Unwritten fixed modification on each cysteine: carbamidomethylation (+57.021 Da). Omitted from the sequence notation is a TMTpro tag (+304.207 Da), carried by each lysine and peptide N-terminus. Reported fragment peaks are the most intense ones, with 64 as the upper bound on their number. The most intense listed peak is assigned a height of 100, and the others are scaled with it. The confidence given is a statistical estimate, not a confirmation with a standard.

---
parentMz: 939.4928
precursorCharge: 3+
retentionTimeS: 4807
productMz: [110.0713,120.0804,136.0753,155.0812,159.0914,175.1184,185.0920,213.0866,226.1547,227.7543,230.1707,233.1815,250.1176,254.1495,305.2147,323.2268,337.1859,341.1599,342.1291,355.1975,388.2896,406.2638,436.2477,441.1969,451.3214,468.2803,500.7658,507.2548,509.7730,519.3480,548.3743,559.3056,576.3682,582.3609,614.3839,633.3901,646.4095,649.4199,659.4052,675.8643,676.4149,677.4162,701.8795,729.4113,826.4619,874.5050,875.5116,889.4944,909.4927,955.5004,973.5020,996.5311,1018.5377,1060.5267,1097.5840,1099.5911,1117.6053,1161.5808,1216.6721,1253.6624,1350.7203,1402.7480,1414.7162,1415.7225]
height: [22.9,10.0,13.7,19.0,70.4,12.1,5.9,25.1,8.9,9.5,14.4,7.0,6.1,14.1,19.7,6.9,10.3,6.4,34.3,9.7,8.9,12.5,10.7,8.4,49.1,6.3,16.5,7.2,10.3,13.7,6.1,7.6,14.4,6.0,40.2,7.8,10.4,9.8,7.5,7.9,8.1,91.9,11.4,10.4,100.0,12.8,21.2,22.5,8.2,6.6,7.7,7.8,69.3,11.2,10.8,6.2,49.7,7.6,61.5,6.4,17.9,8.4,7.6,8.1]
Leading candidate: TLGTPDEVVWPGVTSM[Oxidation]PDYK (99%)
Molecular formula: C115[13C]14H200N24[15N]4O39S
Error: -1.2 ppm
Matched intensity: 77%
Cleavages seen: 16 of 19
From protein: Cyclin-dependent kinase 2 (CDK2, P24941)
Taxon: Homo sapiens
Interpreted peaks: 451.3214 -> y1, 614.3839 -> y2, 729.4113 -> y3, 826.4619 -> y4, 973.5020 -> y5, 1060.5267 -> y6, 1161.5808 -> y7, 1414.7162 -> y10, 406.2638 -> b1, 519.3480 -> b2, 576.3682 -> b3, 677.4162 -> b4, 889.4944 -> b6, 1018.5377 -> b7, 1117.6053 -> b8, 1216.6721 -> b9, 1402.7480 -> b10, 955.5004 -> y5-H2O, 996.5311 -> y6-CH4SO, 1097.5840 -> y7-CH4SO, 1253.6624 -> y9-CH4SO, 1350.7203 -> y10-CH4SO, 659.4052 -> b4-H2O, 1099.5911 -> b8-H2O, 548.3743 -> a3, 649.4199 -> a4, 155.0812 -> int. PG, 185.0920 -> int. PD-CO, 213.0866 -> int. PD, 254.1495 -> int. PGV, 341.1599 -> int. WPG, 342.1291 -> int. PDE, 355.1975 -> int. PGVT, 441.1969 -> int. PDEV, 136.0753 -> Imm-Y, 159.0914 -> Imm-W, 305.2147 -> whole tag, 1415.7225 -> y10 M+1

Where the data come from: Sample: Homo sapiens. Sample conditions: material: cells. Proteolytic enzyme: trypsin. Tandem mass spectra were obtained by HCD.